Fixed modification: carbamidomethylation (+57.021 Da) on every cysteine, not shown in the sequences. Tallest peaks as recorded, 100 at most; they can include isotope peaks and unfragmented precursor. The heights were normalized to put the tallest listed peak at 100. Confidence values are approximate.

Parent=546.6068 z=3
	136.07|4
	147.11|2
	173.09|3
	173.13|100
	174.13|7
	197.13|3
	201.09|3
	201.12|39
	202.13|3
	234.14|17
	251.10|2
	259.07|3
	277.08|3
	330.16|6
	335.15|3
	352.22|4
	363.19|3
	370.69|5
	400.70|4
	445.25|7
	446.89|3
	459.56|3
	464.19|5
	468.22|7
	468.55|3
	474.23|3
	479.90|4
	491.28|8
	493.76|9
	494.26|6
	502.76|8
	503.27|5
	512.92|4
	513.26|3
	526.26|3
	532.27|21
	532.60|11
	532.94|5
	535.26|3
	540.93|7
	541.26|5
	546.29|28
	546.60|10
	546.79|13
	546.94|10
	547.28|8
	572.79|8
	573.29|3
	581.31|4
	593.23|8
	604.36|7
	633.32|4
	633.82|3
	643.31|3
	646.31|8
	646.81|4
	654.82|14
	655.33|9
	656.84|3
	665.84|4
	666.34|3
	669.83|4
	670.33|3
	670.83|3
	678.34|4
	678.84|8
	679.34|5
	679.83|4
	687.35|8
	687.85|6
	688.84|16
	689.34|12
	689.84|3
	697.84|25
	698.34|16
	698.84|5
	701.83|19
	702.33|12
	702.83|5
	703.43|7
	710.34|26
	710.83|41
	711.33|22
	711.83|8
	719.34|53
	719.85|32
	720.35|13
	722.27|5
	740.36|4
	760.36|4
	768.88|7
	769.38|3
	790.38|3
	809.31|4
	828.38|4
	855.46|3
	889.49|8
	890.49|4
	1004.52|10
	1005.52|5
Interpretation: TVEM[+15.9949]R[+0.9840]DGEVIKESK
Match confidence: 90%
Modifications: oxidation on M4 and citrullination on R5
Theoretical neutral mass: 1636.7978 Da
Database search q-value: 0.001
Observed mass: 1636.799 Da
Peak annotations:
y1 147.11
y3-H2O 2+ 173.09
a2 173.13
a2 M+1 174.13
b2 201.12
b2 M+1 202.13
y2 234.14
internal EM[+15.9949]-H2O 259.07
internal EM[+15.9949] 277.08
b3 330.16
y6 2+ 352.22
y3 363.19
y8 2+ 445.25
y12 3+ 479.90
y4 491.28
y9-H2O 2+ 493.76
y9-H2O 2+ M+1 494.26
y9 2+ 502.76
y9 2+ M+1 503.27
y13 3+ 512.92
y13 3+ M+1 513.26
p-NH3 3+ 540.93
p-NH3 3+ M+1 541.26
p 3+ 546.60
p 3+ M+1 546.94
y10-NH3 2+ 572.79
y10-NH3 2+ M+1 573.29
y10 2+ 581.31
y5 604.36
y11-NH3 2+ 646.31
y11-NH3 2+ M+1 646.81
y11 2+ 654.82
y11 2+ M+1 655.33
y12-CH4SO 2+ 687.35
y12-CH4SO 2+ M+1 687.85
y6 703.43
y12-H2O 2+ 710.34
y12-NH3 2+ 710.83
y12-NH3 2+ M+1 711.33
y12-NH3 2+ M+2 711.83
y12 2+ 719.34
y12 2+ M+1 719.85
y12 2+ M+2 720.35
y13-NH3 2+ 760.36
y13 2+ 768.88
y13 2+ M+1 769.38
y8 889.49
y8 M+1 890.49
y9 1004.52
y9 M+1 1005.52

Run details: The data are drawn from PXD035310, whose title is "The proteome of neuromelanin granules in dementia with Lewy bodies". Material from Homo sapiens was analysed. Enzyme used for proteolysis: trypsin. Spectra from Orbitrap Fusion Lumos, fragmentation method HCD.